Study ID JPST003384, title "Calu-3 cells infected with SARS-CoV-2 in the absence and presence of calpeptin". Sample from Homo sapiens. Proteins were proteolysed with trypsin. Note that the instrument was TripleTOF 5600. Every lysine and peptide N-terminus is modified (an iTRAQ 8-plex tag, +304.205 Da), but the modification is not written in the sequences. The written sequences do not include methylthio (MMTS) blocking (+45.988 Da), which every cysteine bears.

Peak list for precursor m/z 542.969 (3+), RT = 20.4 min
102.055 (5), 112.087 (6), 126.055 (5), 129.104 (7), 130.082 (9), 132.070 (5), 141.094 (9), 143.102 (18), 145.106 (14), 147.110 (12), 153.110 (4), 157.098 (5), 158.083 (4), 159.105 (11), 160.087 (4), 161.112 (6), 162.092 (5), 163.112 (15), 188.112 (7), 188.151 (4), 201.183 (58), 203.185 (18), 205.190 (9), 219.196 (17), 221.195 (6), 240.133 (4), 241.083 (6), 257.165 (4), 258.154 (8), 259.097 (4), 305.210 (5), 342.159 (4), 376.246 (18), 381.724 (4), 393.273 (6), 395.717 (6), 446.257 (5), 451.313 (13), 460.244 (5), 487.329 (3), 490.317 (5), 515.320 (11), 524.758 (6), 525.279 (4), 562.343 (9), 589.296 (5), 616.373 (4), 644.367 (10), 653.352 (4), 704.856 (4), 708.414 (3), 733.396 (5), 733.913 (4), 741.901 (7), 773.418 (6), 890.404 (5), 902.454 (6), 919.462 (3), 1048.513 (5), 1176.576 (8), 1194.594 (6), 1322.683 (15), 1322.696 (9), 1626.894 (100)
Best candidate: AREEEEQK - 0.98
Modified residues: only the fixed ones; Theoretical neutral mass: 1625.8834 Da; Share of listed intensity explained: 20%; Bond coverage: 5 of 7; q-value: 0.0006; From protein: 28 kDa heat- and acid-stable phosphoprotein (PDAP1, Q13442); Protein positions: 34-41; Species: Homo sapiens; Measured neutral mass: 1625.885 Da; Residues whose order the peaks leave open: R2-E4
Matched peaks: 451.313 -> y1 | 708.414 -> y3 | 376.246 -> b1 | 395.717 -> b4²⁺ | 919.462 -> b5 | 460.244 -> b5²⁺ | 1048.513 -> b6 | 524.758 -> b6²⁺ | 1176.576 -> b7 | 562.343 -> y2-NH3 | 515.320 -> b2-NH3 | 644.367 -> b3-NH3 | 902.454 -> b5-NH3 | 102.055 -> imm E | 112.087 -> imm R-NH3 | 305.210 -> intact tag